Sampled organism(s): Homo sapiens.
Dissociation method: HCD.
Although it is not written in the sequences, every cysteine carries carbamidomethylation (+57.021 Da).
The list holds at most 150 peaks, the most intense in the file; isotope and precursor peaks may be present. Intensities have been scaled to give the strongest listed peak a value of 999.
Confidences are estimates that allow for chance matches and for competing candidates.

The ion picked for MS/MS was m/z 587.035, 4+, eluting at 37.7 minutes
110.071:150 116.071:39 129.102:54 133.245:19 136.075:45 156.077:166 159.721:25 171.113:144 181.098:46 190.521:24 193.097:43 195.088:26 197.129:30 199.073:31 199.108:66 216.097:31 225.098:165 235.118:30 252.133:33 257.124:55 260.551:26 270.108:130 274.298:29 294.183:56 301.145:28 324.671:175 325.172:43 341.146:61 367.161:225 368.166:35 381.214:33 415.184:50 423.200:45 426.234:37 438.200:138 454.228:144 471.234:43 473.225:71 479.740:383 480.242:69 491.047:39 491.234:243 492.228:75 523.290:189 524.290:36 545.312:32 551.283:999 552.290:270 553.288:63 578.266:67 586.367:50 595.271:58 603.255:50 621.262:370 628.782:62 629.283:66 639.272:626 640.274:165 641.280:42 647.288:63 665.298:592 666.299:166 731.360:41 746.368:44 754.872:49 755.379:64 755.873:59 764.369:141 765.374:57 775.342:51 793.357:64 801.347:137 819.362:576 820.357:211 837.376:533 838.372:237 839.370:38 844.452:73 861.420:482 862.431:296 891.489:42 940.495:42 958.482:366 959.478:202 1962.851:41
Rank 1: HSPTSEPTPPGDALPPVSSPHTH
Confidence: 99%
Molecular formula: C102H153N29O35
Matched intensity: 83%
Bonds covered: 13 of 22
From protein: Epidermal growth factor receptor kinase substrate 8-like protein 2 (EPS8L2, Q9H6S3)
Residues: 462-484
Protein's organism: Homo sapiens
Observed mass: 2344.111 Da
Explained peaks: 110.071 H immonium, 156.077 y1+, 171.113 internal-PT-CO, 181.098 internal-PT-H2O, 197.129 internal-PV, 199.108 internal-PT, 225.098 b2+, 235.118 internal-PH, 252.133 internal-PPG, 257.124 y2+, 270.108 internal-PGD, 294.183 internal-PPV, 341.146 internal-PGDA, 367.161 internal-PPGD, 368.166 internal-PPGD iso1, 381.214 internal-PPVS, 415.184 internal-PTSE, 423.200 b4+, 438.200 internal-PPGDA, 454.228 internal-PGDAL, 471.234 y14+++, 473.225 y4-H2O+, 479.740 y9++, 480.242 y9++ iso1, 491.234 y4+, 551.283 internal-PPGDAL, 552.290 internal-PPGDAL iso1, 553.288 internal-PPGDAL iso2, 578.266 y5+, 621.262 b6-H2O+, 628.782 b13-H2O++, 629.283 b13-H2O++ iso1, 639.272 b6+, 640.274 b6+ iso1, 641.280 b6+ iso2, 647.288 y6-H2O+, 665.298 y6+, 666.299 y6+ iso1, 754.872 y15++, 755.379 y15++ iso1, 755.873 y15++ iso2, 764.369 y7+, 765.374 y7+ iso1, 819.362 b8-H2O+, 837.376 b8+, 838.372 b8+ iso1, 839.370 b8+ iso2, 861.420 y8+, 862.431 y8+ iso1, 958.482 y9+, 959.478 y9+ iso1